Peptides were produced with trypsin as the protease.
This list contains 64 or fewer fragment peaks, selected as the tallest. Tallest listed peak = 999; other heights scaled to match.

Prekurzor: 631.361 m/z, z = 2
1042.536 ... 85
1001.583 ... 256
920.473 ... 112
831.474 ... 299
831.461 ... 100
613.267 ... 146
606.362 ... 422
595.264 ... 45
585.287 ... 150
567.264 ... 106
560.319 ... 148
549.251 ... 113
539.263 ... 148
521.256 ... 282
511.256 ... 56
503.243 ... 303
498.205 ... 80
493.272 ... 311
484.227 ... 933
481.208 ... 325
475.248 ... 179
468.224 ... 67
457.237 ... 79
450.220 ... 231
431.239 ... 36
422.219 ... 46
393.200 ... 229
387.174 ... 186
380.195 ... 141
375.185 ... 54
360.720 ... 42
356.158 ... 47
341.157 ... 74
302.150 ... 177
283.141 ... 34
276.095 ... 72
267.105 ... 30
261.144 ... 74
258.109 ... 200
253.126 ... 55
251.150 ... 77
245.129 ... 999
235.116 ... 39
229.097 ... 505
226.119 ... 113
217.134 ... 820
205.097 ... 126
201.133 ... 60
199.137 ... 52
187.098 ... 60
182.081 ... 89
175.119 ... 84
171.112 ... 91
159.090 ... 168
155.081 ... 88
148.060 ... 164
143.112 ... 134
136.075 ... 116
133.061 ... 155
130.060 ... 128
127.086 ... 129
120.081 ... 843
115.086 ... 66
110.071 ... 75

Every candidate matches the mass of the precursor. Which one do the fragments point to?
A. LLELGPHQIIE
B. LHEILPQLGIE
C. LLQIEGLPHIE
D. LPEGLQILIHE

B

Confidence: confident
Labelled peaks: H immonium (110.071); y1 (148.060); b2 (251.150); y2 (261.144); b3 (380.195); b4 (493.272); b5 (606.362); b7 (831.474); b9 (1001.583)